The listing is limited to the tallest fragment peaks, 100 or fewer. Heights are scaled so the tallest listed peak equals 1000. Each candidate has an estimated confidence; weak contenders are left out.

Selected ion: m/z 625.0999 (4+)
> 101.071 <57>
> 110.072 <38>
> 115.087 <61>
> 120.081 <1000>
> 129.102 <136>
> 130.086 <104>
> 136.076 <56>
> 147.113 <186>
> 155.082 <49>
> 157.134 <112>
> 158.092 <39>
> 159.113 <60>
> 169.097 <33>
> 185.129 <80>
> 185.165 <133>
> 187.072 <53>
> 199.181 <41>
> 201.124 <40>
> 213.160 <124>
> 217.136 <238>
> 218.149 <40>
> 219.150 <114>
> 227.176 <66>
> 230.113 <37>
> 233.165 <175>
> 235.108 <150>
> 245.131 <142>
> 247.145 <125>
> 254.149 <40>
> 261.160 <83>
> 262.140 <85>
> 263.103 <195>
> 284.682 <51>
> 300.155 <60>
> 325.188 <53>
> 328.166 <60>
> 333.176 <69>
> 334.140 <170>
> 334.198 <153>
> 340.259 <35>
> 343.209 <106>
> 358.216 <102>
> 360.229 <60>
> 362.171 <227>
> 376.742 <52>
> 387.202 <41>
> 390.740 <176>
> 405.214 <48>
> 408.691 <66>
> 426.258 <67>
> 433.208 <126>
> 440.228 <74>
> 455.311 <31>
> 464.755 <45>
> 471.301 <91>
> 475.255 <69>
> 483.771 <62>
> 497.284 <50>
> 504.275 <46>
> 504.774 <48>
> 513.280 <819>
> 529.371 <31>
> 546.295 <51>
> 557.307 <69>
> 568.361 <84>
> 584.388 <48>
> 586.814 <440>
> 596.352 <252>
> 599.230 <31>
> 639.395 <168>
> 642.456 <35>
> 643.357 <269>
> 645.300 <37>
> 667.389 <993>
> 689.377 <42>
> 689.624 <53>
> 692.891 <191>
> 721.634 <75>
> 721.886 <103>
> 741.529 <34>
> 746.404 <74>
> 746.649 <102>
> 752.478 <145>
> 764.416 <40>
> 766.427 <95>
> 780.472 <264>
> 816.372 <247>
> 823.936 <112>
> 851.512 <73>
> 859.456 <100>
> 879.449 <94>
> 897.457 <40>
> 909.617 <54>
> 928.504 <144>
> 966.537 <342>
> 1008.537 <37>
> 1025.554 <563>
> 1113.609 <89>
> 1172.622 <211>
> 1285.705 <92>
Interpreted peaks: {"y1 +K": 147.113, "y2 +D": 262.140, "y3 +A": 333.176, "y8": 928.504, "y8++": 464.755, "y9 +P": 1025.554, "y9++": 513.280, "y10 +F": 1172.622, "y10++": 586.814, "y11 +I": 1285.705, "y11++": 643.357, "y12++ +V": 692.891, "y13++ +F": 766.427, "y14++ +D": 823.936, "y15++ +A": 859.456, "b3 +SVR": 343.209, "b5 +PG": 497.284, "b6 +V": 596.352, "b7 +A": 667.389, "b7++": 334.198, "b8 +I": 780.472, "b8++": 390.740, "b9 +A": 851.512, "b9++": 426.258, "b10 +D": 966.537, "b10++": 483.771, "b11 +F": 1113.609, "b11++": 557.307, "b19+++": 689.377, "y1-H2O": 129.102, "y1-NH3": 130.086, "y9-H2O++": 504.275, "b2-H2O": 169.097, "b10-NH3++": 475.255, "a2": 159.113, "a6": 568.361, "a7": 639.395, "a8": 752.478, "internal PG": 155.082, "internal AI-CO": 157.134, "internal AI": 185.129, "internal VI-CO": 185.165, "internal AD": 187.072, "internal VI": 213.160, "internal FV-CO": 219.150, "internal IF-CO": 233.165, "internal DF-CO": 235.108, "internal FV": 247.145, "internal PGV": 254.149, "internal IF": 261.160, "internal DF": 263.103, "internal IAD": 300.155, "internal PGVA": 325.188, "internal ADF": 334.140, "internal FVI": 360.229, "internal DFV": 362.171, "internal ADFV": 433.208, "F immonium": 120.081, "y9-H2O++ iso1": 504.774}
Best candidate: SVRPGVAIADFVIFPPRWGVADK
Match probability: 99%
Modified residues: none
Calculated mass: 2496.3641 Da
Cleavages seen: 16 of 22
Protein: Homogentisate 1,2-dioxygenase (HGD, Q93099)
Taxon: Homo sapiens
Measured neutral mass: 2496.370 Da

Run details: Source species: Homo sapiens. The sample: method: Q Exactive, LC-MS/MS. The proteins were cleaved with trypsin. Peptides were fragmented with HCD.